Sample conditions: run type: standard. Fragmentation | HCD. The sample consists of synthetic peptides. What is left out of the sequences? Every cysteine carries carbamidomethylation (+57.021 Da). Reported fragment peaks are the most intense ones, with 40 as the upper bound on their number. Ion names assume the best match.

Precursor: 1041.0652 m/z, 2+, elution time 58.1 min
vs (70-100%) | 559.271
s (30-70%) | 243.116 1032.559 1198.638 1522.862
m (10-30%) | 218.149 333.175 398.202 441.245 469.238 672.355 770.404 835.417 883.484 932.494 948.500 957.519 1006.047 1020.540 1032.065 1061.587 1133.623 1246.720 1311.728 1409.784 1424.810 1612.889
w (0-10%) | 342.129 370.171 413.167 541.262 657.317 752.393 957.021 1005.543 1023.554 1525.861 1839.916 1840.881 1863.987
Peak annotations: 218.15 y2 +AK; 333.18 y3 +D; 559.27 y5 +PE; 672.36 y6 +L; 835.42 y7 +Y; 948.50 y8 +L; 1061.59 y9 +I; 1198.64 y10 +H; 1311.73 y11 +I; 1424.81 y12 +I; 1525.86 y13 +T; 1612.89 y14 +S; 957.02 y17^2+ +SNV; 1005.54 y18^2+ +P; 370.17 b4; 469.24 b5 +V; 657.32 b7 +ST; 770.40 b8 +I; 883.48 b9 +I; 1020.54 b10 +H; 1133.62 b11 +I; 1246.72 b12 +L; 1409.78 b13 +Y; 1522.86 b14 +L; 1863.99 b17 +PED; 932.49 b17^2+; 541.26 y5-H2O; 752.39 b8-H2O; 441.25 a5; 1032.07 precursor-H2O^2+; 1032.56 precursor-NH3^2+; 342.13 int. PED; 398.20 int. PSNV; 413.17 int. PEDA; 957.52 y17^2+ iso1; 1006.05 y18^2+ iso1
Proposed sequence: APSNVSTIIHILYLPEDAK (prob. 99%)
Precursor mass error: -2.2 ppm
Share of listed intensity explained: 91%
Observed mass: 2080.116 Da
Order not shown by the fragments: S3-N4, P15-E16, A18-K19